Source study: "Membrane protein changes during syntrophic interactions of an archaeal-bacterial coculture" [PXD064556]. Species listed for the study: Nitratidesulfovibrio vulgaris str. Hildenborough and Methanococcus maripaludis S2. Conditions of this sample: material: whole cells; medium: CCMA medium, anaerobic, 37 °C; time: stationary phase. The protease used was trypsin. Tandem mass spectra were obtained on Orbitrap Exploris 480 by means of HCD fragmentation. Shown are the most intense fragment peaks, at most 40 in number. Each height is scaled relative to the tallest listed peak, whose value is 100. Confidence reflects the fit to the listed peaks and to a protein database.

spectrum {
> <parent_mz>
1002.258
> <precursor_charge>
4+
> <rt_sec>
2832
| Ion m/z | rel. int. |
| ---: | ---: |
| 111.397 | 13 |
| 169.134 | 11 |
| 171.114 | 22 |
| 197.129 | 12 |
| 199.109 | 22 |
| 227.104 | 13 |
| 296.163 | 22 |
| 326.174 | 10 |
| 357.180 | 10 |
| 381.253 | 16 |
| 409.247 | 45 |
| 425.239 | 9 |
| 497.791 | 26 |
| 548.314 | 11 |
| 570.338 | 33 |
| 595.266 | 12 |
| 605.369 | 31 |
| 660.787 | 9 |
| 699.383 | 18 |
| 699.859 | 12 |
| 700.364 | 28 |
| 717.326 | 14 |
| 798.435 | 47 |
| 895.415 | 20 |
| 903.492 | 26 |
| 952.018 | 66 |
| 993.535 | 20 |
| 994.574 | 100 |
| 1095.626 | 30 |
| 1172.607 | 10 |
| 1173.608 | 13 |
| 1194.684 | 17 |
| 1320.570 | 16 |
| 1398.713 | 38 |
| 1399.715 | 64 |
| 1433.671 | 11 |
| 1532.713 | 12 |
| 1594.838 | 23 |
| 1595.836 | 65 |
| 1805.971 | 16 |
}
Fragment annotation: 570.338 (y5); 699.383 (y6); 994.574 (y9); 497.791 (y9^2); 1095.626 (y10); 548.314 (y10^2); 1194.684 (y11); 595.266 (b11^2); 1320.570 (b12); 660.787 (b12^2); 717.326 (b13^2); 1532.713 (b14); 895.415 (b16^2); 326.174 (PEV internal); 357.180 (VQE internal); 425.239 (PEVV internal)
Match: MVDDRTGDIDAMLVQEVLGQNADPEVVTPVVEPANIR
Conf.: fairly high
Mods: none | Matched intensity: 35% | Backbone bonds with an ion: 10 of 36 | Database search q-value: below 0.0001 | Protein: DRTGG domain-containing protein (DVU_3031, Q726S5) | Species: Nitratidesulfovibrio vulgaris | Neutral mass: 4005.003 Da
Further peaks fit a co-eluting peptide: TPPLPVPEPVLQAMADATR, charge 2, m/z 1002.05; its peaks: 199.109 (b2); 296.163 (b3); 409.247 (b4); 605.369 (b6); 1398.713 (y13); 1594.838 (y15)